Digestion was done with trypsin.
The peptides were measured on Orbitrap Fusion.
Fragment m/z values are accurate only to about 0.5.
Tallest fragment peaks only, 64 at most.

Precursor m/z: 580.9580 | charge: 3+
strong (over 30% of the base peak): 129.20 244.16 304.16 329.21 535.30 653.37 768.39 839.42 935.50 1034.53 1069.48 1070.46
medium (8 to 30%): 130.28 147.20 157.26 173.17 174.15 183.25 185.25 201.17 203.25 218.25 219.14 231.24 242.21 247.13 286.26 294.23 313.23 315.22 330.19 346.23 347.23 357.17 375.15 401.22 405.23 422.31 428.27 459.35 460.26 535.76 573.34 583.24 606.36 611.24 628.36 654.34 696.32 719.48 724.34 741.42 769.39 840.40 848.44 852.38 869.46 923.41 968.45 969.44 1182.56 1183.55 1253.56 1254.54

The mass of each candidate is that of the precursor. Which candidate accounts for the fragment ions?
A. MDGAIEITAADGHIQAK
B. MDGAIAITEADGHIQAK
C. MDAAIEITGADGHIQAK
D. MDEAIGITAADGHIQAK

B = MDGAIAITEADGHIQAK. Count the b and y ions that match: 13 for A, 17 for B, 9 for C and 9 for D.

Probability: 0.99
Peak annotations:
147.20,y1
218.25,y2
346.23,y3
459.35,y4
653.37,y6
768.39,y7
839.42,y8
968.45,y9
1069.48,y10
535.30,y10++
1182.56,y11
1253.56,y12
719.48,y14++
247.13,b2
304.16,b3
375.15,b4
573.34,b12++
329.21,y3-NH3
219.14,a2
357.17,b4-H2O or y10+++
769.39,y7 isotope
840.40,y8 isotope
969.44,y9 isotope
1070.46,y10 isotope
1183.55,y11 isotope
1254.54,y12 isotope